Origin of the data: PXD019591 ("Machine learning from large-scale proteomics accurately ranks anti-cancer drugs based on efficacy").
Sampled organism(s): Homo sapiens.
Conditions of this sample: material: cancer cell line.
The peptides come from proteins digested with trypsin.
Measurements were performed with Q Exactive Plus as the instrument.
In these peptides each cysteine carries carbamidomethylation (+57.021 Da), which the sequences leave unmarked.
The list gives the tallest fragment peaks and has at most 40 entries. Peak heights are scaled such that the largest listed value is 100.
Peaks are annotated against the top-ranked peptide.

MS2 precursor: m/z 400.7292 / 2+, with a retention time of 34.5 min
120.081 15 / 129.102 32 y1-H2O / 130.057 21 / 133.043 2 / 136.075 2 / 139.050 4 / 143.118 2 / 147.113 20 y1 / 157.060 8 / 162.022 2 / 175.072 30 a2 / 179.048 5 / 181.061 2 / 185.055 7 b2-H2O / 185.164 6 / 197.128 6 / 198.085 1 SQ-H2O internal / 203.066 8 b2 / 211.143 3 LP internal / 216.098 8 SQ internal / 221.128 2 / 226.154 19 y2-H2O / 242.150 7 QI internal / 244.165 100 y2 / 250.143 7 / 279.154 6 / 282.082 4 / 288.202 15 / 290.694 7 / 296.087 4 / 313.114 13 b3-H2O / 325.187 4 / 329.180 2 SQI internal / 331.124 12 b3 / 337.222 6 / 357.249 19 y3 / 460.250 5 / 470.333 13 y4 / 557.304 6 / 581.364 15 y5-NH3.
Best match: DSQILPK - 99%
Modifications: none; Calculated mass: 799.4440 Da; Intensity explained: 69%; Backbone bonds with an ion: 5 of 6; From protein: Large ribosomal subunit protein eL6 (RPL6, Q02878); Order taken from the database: D1-S2